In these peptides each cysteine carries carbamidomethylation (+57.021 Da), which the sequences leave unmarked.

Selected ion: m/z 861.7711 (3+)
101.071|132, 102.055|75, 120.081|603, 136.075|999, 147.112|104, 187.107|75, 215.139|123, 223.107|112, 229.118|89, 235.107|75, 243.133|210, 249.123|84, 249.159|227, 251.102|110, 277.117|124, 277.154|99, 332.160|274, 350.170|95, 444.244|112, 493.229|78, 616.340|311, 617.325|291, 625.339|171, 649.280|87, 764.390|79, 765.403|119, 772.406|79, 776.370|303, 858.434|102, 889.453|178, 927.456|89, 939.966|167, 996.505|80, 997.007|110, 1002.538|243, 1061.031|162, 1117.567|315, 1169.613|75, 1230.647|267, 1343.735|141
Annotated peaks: 147.11: y1 +K, 616.34: y5, 776.37: y6 +C, 889.45: y7 +L, 1002.54: y8 +L, 1117.57: y9 +D, 1230.65: y10 +L, 1343.74: y11 +I, 858.43: y14²⁺ +NEE, 939.97: y15²⁺ +Y, 996.51: y16²⁺ +I, 1061.03: y17²⁺ +E, 187.11: b2 +VS, 350.17: b3 +Y, 332.16: b3-H2O, 215.14: int LE-CO, 223.11: int SY-CO, 229.12: int LD, 243.13: int LE, 249.16: int YL-CO, 251.10: int SY, 277.15: int YL, 493.23: int SYLE, 102.06: immonium E, 136.08: immonium Y, 997.01: y16²⁺ M+1
Peptide: VSYLEIYNEEILDLLCPSREK, 99%
Elemental formula: C115H183N27O38S; Theoretical neutral mass: 2582.2938 Da; Precursor mass error: -0.9 ppm; Matched intensity: 70%; Bonds covered: 14 of 20; Observed mass: 2582.291 Da

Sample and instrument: Taxonomy: Homo sapiens. Sample conditions: strain: HEK293; material: cells; extract: total proteome; method: SILAC labelling; fraction: 01. For digestion, trypsin was used. Fragmented by HCD.